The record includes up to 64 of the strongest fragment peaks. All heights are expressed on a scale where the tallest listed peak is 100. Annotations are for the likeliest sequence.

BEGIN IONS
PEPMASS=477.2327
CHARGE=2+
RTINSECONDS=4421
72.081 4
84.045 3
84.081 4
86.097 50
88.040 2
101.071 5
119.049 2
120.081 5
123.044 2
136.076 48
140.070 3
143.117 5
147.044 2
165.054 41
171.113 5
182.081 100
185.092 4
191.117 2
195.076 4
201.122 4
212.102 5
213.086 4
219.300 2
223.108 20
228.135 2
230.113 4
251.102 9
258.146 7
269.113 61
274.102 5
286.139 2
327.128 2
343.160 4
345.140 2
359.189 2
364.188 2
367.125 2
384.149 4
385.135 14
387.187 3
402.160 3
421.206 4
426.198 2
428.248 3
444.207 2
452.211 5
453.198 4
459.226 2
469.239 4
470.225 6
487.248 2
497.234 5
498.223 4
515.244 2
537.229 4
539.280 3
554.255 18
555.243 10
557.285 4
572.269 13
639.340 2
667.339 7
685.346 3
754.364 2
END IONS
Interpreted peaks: 84.045 (immonium Q-NH3) | 86.097 (immonium L/I) | 88.040 (immonium D) | 101.071 (a1) | 136.076 (immonium Y) | 143.117 (int(GL-CO)) | 171.113 (int(GL)) | 182.081 (y1) | 201.122 (int(LS)) | 212.102 (b2-H2O) | 213.086 (b2-NH3) | 228.135 (int(GLG)) | 230.113 (b2) | 251.102 (y2-H2O) | 258.146 (int(GLS)) | 269.113 (y2) | 274.102 (int(TDG)) | 286.139 (int(DGL)) | 327.128 (b3-H2O) | 343.160 (int(DGLG)) | 345.140 (b3) | 364.188 (y3-H2O) | 384.149 (b4-H2O) | 385.135 (b4-NH3) | 387.187 (int(TDGL)) | 402.160 (b4) | 421.206 (y4-H2O) | 487.248 (a5) | 497.234 (b5-H2O) | 498.223 (b5-NH3) | 515.244 (b5) | 554.255 (b6-H2O) | 555.243 (b6-NH3) | 572.269 (b6) | 667.339 (b7-H2O) | 685.346 (b7) | 754.364 (b8-H2O)
Peptide call: QTDGLGLSY (99%)
Formula: C41H64N10O16 | Calculated monoisotopic mass: 952.4502 Da | Explained intensity: 75% | Backbone bonds with an ion: 7 of 8 | Residues whose order the peaks leave open: Q1-T2

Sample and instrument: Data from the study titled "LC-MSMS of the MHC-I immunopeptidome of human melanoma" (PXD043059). Organism(s): Homo sapiens. The sample: extract: MHC class I immunoprecipitated peptides. The peptides were measured without protease digestion. MS/MS acquired on orbitrap.